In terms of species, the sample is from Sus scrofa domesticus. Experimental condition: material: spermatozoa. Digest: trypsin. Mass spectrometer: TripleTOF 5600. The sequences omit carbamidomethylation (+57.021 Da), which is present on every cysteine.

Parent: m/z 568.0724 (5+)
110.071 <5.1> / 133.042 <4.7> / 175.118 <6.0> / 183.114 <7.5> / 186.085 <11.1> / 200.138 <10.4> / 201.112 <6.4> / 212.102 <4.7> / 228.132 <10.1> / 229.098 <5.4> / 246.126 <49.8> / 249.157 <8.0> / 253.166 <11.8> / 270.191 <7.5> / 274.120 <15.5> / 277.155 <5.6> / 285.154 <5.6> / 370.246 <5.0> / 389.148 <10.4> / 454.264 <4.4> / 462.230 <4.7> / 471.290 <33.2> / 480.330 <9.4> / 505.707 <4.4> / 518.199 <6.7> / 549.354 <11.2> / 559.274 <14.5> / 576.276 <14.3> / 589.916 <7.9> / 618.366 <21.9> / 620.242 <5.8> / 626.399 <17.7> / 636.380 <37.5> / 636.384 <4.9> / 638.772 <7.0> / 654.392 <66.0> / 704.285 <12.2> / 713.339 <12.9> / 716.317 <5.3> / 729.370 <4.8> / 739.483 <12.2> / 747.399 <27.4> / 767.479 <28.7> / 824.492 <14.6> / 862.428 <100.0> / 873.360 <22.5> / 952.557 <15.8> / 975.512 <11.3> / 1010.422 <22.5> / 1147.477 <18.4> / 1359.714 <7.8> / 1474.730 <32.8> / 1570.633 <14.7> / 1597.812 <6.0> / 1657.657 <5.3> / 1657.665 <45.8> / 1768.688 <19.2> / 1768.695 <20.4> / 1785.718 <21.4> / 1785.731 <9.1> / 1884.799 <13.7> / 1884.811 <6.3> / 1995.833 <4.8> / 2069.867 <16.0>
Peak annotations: 110.071 [Imm-H], 133.042 [Imm-C(cam)], 175.118 [y1], 253.166 [b2-NH3], 270.191 [b2], 285.154 [int(GQV)], 462.230 [y4], 480.330 [b4], 505.707 [y8++], 549.354 [b5-H2O], 576.276 [y5], 626.399 [a6], 636.384 [b6-H2O], 638.772 [y10++], 654.392 [b6], 704.285 [y11++], 713.339 [y6], 739.483 [a7], 767.479 [b7], 824.492 [b8], 873.360 [y7], 952.557 [b9], 1010.422 [y8], 1147.477 [y9], 1570.633 [y12], 1657.657 [y13], 1768.688 [y14-NH3], 1785.718 [y14], 1884.799 [y15], 1995.833 [y16-NH3], 2069.867 [y17]
Match: IRPISSIGQVQSYMEHHCHNATDR (confidence 0.99)
Elemental formula: C118H186N40O38S2; Theoretical neutral mass: 2835.3293 Da; Explained intensity: 44%; Backbone bonds with an ion: 18 of 23; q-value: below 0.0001; Neutral mass: 2835.326 Da